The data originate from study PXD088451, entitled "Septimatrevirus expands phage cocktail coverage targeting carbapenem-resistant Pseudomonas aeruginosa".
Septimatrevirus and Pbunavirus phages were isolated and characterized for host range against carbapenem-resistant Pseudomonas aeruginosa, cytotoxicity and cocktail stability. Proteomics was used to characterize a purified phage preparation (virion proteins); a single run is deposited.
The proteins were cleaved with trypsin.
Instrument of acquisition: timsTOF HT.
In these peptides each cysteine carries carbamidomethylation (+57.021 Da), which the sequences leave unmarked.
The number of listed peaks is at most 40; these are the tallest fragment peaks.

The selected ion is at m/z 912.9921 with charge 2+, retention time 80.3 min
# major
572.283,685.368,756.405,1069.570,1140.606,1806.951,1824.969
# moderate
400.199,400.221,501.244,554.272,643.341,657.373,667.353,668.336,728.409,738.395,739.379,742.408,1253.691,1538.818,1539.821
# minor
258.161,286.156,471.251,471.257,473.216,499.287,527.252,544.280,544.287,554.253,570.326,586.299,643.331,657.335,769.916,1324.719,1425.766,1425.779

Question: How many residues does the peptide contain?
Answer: It has 17 residues.

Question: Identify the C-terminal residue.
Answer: K, that is, lysine.

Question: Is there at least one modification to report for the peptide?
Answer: No, none.

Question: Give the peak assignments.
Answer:
- 1824.969: precursor
- 1069.570: y10
- 1140.606: y11
- 685.368: b6
- 572.283: b5
- 756.405: b7
- 1253.691: y12
- 554.272: b5-H2O
- 739.379: b7-NH3
- 1539.821: y15
- 742.408: y7
- 667.353: b6-H2O
- 400.199: b3
- 501.244: b4
- 668.336: b6-NH3
- 738.395: b7-H2O
- 643.341: y6
- 728.409: a7
- 400.221: int. NTAI
- 657.373: a6
- 544.287: a5
- 258.161: a2
- 1324.719: y13
- 1425.779: y14
- 286.156: b2

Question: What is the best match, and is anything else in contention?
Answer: WVNTAIAPMVVGDNLPK - 99%

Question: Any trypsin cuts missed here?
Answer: Zero.

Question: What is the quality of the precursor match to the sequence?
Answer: The calculated value is m/z 912.9875, and the resulting error is +5.1 ppm.

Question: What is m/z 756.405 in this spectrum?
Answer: Ion: b7. m/z: 756.405. Corresponds to the first 7 residues (WVNTAIA), charge 1+.